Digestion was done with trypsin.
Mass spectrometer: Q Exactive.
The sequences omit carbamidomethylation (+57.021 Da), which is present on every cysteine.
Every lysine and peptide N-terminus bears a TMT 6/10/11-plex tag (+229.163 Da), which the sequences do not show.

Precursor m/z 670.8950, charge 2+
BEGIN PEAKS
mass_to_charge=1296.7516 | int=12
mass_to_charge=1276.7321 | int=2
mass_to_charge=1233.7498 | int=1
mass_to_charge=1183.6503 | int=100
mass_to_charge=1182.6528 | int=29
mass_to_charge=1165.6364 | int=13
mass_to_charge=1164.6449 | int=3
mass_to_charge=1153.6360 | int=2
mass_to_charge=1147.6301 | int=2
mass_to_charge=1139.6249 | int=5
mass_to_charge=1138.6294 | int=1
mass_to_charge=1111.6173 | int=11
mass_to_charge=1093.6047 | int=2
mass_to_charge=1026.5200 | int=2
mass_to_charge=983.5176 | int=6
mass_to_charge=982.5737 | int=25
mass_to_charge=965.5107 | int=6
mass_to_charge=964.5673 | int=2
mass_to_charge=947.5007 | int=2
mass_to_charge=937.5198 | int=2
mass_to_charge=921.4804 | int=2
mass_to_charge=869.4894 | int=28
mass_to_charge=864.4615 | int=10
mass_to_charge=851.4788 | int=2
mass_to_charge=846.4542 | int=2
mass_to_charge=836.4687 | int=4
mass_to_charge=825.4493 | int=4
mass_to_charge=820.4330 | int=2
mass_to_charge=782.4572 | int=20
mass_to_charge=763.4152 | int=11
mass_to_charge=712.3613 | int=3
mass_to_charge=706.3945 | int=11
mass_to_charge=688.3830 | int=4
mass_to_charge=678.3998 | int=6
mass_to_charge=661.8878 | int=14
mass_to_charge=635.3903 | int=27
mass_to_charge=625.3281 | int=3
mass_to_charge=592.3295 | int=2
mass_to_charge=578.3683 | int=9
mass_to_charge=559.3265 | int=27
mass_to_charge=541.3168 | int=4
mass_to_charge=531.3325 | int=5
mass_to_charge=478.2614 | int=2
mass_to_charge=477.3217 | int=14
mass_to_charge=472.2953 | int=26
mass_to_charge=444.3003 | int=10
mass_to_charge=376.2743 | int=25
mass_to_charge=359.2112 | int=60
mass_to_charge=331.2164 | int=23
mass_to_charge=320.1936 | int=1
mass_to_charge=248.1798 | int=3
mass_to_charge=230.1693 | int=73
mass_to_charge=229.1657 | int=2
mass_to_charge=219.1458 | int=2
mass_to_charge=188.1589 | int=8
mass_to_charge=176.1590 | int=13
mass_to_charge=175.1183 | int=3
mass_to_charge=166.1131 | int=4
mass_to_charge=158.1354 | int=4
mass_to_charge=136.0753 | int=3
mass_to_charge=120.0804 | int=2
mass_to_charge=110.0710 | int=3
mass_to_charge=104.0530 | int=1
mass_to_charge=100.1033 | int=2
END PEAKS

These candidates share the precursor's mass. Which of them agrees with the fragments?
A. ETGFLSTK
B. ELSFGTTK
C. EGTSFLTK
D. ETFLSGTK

B, ELSFGTTK. Matching b and y ions: 6 for A, 14 for B, 6 for C and 6 for D.

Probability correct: 0.99
Fragment matches: 376.2743 -> y1, 477.3217 -> y2, 578.3683 -> y3, 635.3903 -> y4, 782.4572 -> y5, 869.4894 -> y6, 982.5737 -> y7, 359.2112 -> b1, 472.2953 -> b2, 559.3265 -> b3, 706.3945 -> b4, 763.4152 -> b5, 864.4615 -> b6, 965.5107 -> b7, 851.4788 -> y6-H2O, 964.5673 -> y7-H2O, 541.3168 -> b3-H2O, 688.3830 -> b4-H2O, 846.4542 -> b6-H2O, 947.5007 -> b7-H2O, 331.2164 -> a1, 444.3003 -> a2, 531.3325 -> a3, 678.3998 -> a4, 836.4687 -> a6, 937.5198 -> a7, 661.8878 -> p-H2O^2+, 120.0804 -> Imm-F, 230.1693 -> intact tag